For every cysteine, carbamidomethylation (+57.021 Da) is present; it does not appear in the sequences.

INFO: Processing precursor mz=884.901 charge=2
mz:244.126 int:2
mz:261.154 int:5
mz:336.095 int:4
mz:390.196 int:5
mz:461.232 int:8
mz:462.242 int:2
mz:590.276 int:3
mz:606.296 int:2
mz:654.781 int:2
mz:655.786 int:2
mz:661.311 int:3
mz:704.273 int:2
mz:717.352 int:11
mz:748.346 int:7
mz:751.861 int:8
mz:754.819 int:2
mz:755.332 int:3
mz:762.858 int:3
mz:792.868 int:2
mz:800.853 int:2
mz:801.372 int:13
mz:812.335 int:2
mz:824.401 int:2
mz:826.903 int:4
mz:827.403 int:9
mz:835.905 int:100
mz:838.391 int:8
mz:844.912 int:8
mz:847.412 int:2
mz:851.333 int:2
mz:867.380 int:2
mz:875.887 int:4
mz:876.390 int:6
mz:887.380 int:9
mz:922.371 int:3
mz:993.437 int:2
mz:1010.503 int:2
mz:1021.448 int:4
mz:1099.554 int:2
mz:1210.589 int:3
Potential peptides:
- PAS[Phospho]PDRFAVSAEAENK | confident
Elemental formula: C72H114N21O29P | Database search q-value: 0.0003 | Protein: Protein KHNYN (KHNYN, O15037) | Protein positions: 8-23 | Residues whose order the peaks leave open: P1-A2, P4-R6, N15-K16
Assigned peaks:
mz:244.126 int:2 y2-NH3+
mz:261.154 int:5 y2+
mz:336.095 int:4 b3+
mz:390.196 int:5 y3+
mz:461.232 int:8 y4+
mz:462.242 int:2 b9-H3PO4++
mz:590.276 int:3 y5+
mz:606.296 int:2 b6-H3PO4+
mz:654.781 int:2 b12++
mz:655.786 int:2 n/a
mz:661.311 int:3 y6+
mz:704.273 int:2 b6+
mz:717.352 int:11 y13++
mz:748.346 int:7 y7+
mz:751.861 int:8 y14-H3PO4++
mz:754.819 int:2 b14++
mz:755.332 int:3 n/a
mz:762.858 int:3 b15-H3PO4++
mz:792.868 int:2 n/a
mz:800.853 int:2 y14++
mz:801.372 int:13 n/a
mz:812.335 int:2 n/a
mz:824.401 int:2 b8-H3PO4+
mz:826.903 int:4 n/a
mz:827.403 int:9 n/a
mz:835.905 int:100 prec-H3PO4++
mz:838.391 int:8 n/a
mz:844.912 int:8 n/a
mz:847.412 int:2 y8+
mz:851.333 int:2 b7+
mz:867.380 int:2 n/a
mz:875.887 int:4 prec-H2O++
mz:876.390 int:6 prec-NH3++
mz:887.380 int:9 n/a
mz:922.371 int:3 b8+
mz:993.437 int:2 n/a
mz:1010.503 int:2 b10-H3PO4+
mz:1021.448 int:4 b9+
mz:1099.554 int:2 n/a
mz:1210.589 int:3 b12-H3PO4+

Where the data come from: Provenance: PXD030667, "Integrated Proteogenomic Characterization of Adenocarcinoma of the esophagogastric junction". This sample is of Homo sapiens origin. Proteogenomic study of adenocarcinoma of the esophagogastric junction (AEG), profiling the proteome and phosphoproteome of tumor tissues and paired normal adjacent tissues from 103 untreated patients. Tumor versus normal differences and proteomic subtypes of tumors were examined. Protein digestion was performed with trypsin. Measured on autoflex.